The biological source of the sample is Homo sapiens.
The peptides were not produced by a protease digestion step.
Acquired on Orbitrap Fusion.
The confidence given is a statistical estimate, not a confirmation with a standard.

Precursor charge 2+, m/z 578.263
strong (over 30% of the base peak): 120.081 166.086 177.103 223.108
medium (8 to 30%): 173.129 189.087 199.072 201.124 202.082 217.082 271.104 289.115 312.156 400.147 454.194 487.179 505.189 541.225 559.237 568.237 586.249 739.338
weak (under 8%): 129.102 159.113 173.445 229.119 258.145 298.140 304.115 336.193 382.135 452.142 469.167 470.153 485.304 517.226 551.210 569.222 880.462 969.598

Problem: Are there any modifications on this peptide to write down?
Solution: No modification to report.

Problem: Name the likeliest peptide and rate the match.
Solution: SESNSVESLGF
P(correct): 0.99

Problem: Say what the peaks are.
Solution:
m/z 166.086: y1
m/z 223.108: y2
m/z 120.081: F immonium
m/z 217.082: b2
m/z 189.087: a2
m/z 173.129: int(SL-CO)
m/z 271.104: int(SNS-H2O)
m/z 199.072: b2-H2O
m/z 505.189: b5
m/z 201.124: int(SL)
m/z 487.179: b5-H2O
m/z 400.147: b4-H2O
m/z 202.082: int(SN)
m/z 586.249: b6-H2O
m/z 289.115: int(SNS)
m/z 258.145: int(SLG)
m/z 336.193: y3
m/z 304.115: b3
m/z 229.119: int(VE)

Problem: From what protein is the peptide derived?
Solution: Angio-associated migratory cell protein (AAMP, Q13685), residues 315 to 325.